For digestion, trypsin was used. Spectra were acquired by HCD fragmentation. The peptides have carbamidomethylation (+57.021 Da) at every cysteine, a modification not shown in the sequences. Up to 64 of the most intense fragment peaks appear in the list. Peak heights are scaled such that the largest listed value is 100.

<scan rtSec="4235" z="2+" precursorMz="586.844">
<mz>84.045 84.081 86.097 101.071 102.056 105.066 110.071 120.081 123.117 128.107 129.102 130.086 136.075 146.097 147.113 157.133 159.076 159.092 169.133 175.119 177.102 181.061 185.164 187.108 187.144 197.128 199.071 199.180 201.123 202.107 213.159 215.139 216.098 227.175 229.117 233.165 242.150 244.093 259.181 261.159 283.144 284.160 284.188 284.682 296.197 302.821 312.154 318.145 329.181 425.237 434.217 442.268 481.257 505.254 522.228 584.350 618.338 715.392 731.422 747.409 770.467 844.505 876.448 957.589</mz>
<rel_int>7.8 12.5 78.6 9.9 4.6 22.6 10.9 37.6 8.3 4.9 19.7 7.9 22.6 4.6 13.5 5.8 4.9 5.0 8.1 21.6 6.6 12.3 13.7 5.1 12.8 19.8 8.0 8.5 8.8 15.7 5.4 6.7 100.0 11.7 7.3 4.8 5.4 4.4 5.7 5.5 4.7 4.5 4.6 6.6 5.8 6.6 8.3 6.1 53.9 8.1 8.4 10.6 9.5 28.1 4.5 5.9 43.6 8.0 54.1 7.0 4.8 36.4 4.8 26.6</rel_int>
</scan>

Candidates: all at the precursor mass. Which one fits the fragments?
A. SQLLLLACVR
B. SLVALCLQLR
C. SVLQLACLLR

Answer: A (SQLLLLACVR). The b and y ions that match come to 10 for A, 2 for B and 2 for C.

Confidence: confident
Fragment ions:
175.12: y1
434.22: y3
505.25: y4
618.34: y5
731.42: y6
844.51: y7
957.59: y8
216.10: b2
329.18: b3
442.27: b4
199.07: b2-17
312.15: b3-17
425.24: b4-17
199.18: int LL-28
227.18: int LL
242.15: int QL
84.05: Imm-Q-17
86.10: Imm-L/I
101.07: Imm-Q